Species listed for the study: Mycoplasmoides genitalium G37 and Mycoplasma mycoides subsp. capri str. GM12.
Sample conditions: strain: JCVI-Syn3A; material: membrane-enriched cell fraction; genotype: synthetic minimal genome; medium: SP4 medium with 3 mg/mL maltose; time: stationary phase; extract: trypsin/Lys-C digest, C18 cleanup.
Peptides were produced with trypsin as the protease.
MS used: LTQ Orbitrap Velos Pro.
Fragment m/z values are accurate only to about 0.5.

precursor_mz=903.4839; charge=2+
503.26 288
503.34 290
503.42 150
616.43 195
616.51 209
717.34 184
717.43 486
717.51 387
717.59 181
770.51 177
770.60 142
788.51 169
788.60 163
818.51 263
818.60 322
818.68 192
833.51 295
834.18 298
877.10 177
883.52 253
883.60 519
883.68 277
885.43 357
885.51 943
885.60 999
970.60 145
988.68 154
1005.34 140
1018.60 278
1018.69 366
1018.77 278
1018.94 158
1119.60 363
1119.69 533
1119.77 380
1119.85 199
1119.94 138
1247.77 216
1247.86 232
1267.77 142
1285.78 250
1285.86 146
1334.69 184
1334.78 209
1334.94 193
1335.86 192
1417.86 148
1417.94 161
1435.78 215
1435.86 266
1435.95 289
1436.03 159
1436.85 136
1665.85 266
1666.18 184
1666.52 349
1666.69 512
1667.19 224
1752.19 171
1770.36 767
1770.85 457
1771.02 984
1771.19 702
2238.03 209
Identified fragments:
| m/z | ion |
|---|---|
| 503.34 | y4 |
| 616.51 | y5 |
| 717.43 | y6 |
| 818.60 | y7 |
| 1018.69 | y9 |
| 1119.69 | y10 |
| 1247.86 | y11 |
| 1334.78 | y12 |
| 1435.95 | y13 |
| 788.51 | b8 |
| 988.68 | b10 |
| 1417.94 | b14 |
| 770.51 | b8-H2O |
| 883.60 | b9-H2O |
| 970.60 | b10-H2O |
| 1285.78 | b13-H2O |
Possible identities:
  SGLITSQTISTTINNQK	fairly high
Modified residues: none
Elemental formula: C75H132N22O29
Calculated monoisotopic mass: 1804.9531 Da
Precursor error: +0.1 ppm
Share of listed intensity explained: 24%
Protein: Lipoprotein (TS59_0782, A0AAE2JT21)